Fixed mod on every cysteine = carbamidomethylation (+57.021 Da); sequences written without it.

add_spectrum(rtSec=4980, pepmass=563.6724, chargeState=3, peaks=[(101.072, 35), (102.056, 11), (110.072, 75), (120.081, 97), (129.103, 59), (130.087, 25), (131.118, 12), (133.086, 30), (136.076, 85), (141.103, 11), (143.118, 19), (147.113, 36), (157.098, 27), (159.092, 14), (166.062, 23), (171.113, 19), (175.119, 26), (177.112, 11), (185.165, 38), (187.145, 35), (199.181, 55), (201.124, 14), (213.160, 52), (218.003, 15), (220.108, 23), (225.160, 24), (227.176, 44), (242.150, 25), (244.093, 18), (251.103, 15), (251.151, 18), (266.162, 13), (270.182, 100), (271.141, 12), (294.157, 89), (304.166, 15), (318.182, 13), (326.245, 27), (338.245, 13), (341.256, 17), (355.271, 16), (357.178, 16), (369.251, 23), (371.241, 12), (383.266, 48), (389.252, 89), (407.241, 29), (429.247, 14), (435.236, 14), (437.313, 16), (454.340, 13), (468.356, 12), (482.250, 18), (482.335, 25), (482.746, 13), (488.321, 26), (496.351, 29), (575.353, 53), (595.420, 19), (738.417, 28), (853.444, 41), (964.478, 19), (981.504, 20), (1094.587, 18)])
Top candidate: VGLVLLLQDYSVK[GG]K
Reliability: 0.99
Calculated monoisotopic mass: 1687.9873 Da
Precursor mass error: +4.8 ppm
Matched intensity: 48%
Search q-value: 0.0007
Protein's organism: Homo sapiens
Residues the ladder does not order: V1-G2
Annotation:
b3	270.182
y2	389.252
imm(Y)	136.076
a2	129.103
y4	575.353
GLVL internal	383.266
y6	853.444
y1	147.113
imm(Q)	101.072
y5	738.417
b2	157.098
LVL internal	326.245
y3	488.321
y1-NH3	130.087
b5	482.335
b4	369.251
y7	981.504
y7-NH3	964.478
b6	595.420
y8	1094.587
y7-H2O^2	482.250
a4	341.256
LQD internal	357.178
SVK[GG] internal	429.247
y7-NH3^2	482.746
a5	454.340
y2-H2O	371.241

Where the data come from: The sample was taken from Homo sapiens. Experimental condition: strain: U2OS; material: cells; treatment: MG132 (proteasome inhibitor); dose: 10 µM; time: 4 h; medium: DMEM with 10% fetal bovine serum; extract: diGly (K-ε-GG) antibody enrichment; fraction: pool P2. Proteolytic enzyme: trypsin. The instrument in this experiment was Q Exactive; ions were fragmented by HCD.